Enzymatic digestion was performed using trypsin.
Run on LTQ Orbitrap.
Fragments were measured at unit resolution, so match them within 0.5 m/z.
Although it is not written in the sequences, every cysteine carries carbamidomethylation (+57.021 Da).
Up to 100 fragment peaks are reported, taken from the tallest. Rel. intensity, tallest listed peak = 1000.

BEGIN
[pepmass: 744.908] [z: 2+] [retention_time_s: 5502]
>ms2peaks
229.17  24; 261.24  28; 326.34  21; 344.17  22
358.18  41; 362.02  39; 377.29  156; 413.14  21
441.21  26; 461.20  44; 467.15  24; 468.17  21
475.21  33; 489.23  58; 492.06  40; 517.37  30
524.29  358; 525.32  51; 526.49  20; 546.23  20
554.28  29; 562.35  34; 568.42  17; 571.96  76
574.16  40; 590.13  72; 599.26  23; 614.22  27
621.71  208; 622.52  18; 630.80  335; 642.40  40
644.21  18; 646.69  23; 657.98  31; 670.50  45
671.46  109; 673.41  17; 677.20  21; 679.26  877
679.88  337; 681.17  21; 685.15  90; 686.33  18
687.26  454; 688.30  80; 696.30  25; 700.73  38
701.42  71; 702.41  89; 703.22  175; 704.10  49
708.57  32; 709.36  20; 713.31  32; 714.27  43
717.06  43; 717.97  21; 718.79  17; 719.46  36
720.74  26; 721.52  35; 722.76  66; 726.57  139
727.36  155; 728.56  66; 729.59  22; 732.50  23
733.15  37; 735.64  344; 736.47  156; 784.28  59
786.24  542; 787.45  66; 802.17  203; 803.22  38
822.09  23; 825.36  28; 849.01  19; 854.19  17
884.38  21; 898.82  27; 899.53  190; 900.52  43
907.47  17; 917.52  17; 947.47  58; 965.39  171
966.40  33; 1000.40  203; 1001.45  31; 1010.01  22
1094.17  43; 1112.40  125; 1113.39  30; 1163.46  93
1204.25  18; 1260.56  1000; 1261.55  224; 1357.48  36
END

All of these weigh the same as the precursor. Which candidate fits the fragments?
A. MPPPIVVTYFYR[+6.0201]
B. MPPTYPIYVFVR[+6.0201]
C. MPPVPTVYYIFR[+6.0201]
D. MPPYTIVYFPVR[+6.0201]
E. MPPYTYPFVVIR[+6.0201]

D = MPPYTIVYFPVR[+6.0201]. The b and y ion matches total 9 for A, 12 for B, 9 for C, 19 for D and 13 for E.

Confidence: 0.99
Peak assignments:
ion	m/z
y3	377.29
y4	524.29
y5	687.26
y6	786.24
y7	899.53
y8	1000.40
y9	1163.46
y10	1260.56
y10++	630.80
y11++	679.26
b4	489.23
b5	590.13
b6	703.22
b7	802.17
b8	965.39
b9	1112.40
y10-H2O++	621.71
b6-H2O	685.15
b7-H2O	784.28
b8-H2O	947.47
a4	461.20
precursor-H2O++	735.64
y4 iso1	525.32
b6-H2O iso1	686.33
y5 iso1	688.30
b6 iso1	704.10
b7 iso1	803.22
y7 iso1	900.52
b8 iso1	966.40
y8 iso1	1001.45
b9 iso1	1113.39
y10 iso1	1261.55